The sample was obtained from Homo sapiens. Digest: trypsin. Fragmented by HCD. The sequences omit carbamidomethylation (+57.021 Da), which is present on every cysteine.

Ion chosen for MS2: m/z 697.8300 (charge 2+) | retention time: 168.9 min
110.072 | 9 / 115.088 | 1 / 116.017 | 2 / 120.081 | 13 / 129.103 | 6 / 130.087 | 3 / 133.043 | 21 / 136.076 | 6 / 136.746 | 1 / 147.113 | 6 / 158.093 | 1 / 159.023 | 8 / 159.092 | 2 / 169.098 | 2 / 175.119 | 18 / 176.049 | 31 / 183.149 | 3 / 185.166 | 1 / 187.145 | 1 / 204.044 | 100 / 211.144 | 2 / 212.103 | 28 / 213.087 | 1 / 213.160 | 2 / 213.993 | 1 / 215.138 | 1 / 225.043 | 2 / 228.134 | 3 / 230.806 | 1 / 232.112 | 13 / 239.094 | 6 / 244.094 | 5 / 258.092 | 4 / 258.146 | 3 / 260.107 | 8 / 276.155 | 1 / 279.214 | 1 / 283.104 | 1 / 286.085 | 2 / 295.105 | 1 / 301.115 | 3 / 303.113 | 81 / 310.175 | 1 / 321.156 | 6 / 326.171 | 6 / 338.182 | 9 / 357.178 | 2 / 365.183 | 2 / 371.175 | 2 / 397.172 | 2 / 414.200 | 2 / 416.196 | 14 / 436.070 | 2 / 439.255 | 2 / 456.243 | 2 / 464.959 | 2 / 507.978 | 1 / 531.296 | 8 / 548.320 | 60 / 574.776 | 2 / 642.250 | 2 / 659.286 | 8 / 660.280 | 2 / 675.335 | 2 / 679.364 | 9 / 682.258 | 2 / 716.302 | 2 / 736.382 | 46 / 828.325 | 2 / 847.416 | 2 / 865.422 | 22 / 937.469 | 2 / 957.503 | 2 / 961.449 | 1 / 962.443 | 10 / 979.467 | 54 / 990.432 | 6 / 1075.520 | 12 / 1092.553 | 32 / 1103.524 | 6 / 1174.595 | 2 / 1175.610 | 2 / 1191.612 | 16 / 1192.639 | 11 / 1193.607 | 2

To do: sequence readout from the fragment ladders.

The neutral mass is 1393.645 Da for the 2+ precursor at m/z 697.8300.

Starting from water plus a proton (19.018), the y series reads from the C-terminus:
y1 175.119: +156.101 = R
y2 338.182: +163.063 = Y
y4 548.320: +210.138 = a gap (could be L/I + P, in either order)
y5 679.364: +131.044 = M
y6 736.382: +57.018 = G
y7 865.422: +129.040 = E
y8 979.467: +114.045 = N
y9 1092.553: +113.086 = L/I
y10 1191.612: +99.059 = V
MH+ exceeds the last y ion by 203.04, corresponding to C(+57.02) with the terminal +43.01

Starting from a proton (1.007), the b series reads from the N-terminus:
b1 204.044: +203.037 = C(+57.02) with the terminal +43.01
b2 303.113: +99.069 = V
b3 416.196: +113.083 = L/I
b5 659.286: +243.090 = a gap (could be D + Q, or E + N, or G + W, in either order)
b6 716.302: +57.016 = G

Putting the steps together: [Carbamyl]-CVLNEGM<210.138>YR. This is not a full sequence. Read L as L or I.

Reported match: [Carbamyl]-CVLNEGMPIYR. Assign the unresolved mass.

The gap of 210.138 is PI, calculated 210.137.
The peptide's calculated mass is 1393.648 Da.

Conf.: 99%
Ions assigned: 175.119 y1, 338.182 y2, 548.320 y4, 679.364 y5, 736.382 y6, 865.422 y7, 979.467 y8, 1092.553 y9, 1191.612 y10, 204.044 b1, 303.113 b2, 416.196 b3, 659.286 b5, 716.302 b6, 158.093 y1-NH3, 321.156 y2-NH3, 531.296 y4-NH3, 847.416 y7-H2O, 961.449 y8-H2O, 962.443 y8-NH3, 1075.520 y9-NH3, 1174.595 y10-NH3, 642.250 b5-NH3, 176.049 a1, 183.149 PI-CO internal, 185.166 VL-CO internal, 211.144 PI internal, 213.160 VL internal, 228.134 LN internal, 244.094 NE internal, 283.104 NEG-H2O internal, 301.115 NEG internal, 357.178 LNE internal, 414.200 LNEG internal, 456.243 VLNE internal, 133.043 C(cam) immonium, 136.076 Y immonium